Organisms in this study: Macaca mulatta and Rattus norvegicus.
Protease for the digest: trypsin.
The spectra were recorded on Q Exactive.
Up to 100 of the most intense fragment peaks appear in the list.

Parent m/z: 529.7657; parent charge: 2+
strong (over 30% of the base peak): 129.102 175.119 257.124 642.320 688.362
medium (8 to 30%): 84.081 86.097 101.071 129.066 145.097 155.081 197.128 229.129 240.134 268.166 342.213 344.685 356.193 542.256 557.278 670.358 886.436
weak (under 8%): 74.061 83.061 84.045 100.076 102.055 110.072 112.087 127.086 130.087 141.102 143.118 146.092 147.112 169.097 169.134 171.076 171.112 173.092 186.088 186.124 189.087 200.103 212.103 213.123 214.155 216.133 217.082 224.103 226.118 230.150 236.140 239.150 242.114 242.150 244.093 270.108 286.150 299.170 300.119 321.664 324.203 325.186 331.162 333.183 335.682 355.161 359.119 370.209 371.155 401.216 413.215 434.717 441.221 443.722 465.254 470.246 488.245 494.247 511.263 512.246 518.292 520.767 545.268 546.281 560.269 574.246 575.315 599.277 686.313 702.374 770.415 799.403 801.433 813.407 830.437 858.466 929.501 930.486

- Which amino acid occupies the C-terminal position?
  The residue is arginine (R).

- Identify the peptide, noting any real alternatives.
  ATSELSHSAR, 99%

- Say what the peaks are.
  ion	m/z
y1	175.119
y6	670.358
y5	557.278
immonium L/I	86.097
y8	886.436
b2-H2O	155.081
y2-NH3	229.129
a2	145.097
b2	173.092
y3	333.183
y4	470.246
y7	799.403
y8^2+	443.722
y9^2+	494.247
immonium E-H2O	84.045
b3-H2O	242.114
y6^2+	335.682
immonium E	102.055
immonium H	110.072
b4-H2O	371.155
y8-H2O^2+	434.717
immonium R-NH3	112.087
immonium T	74.061

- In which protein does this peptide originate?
  Receptor-type tyrosine-protein phosphatase zeta (PTPRZ1, F7DJJ9, Macaca mulatta), residues 1401 to 1410; it is shared, with other genes numbering 1.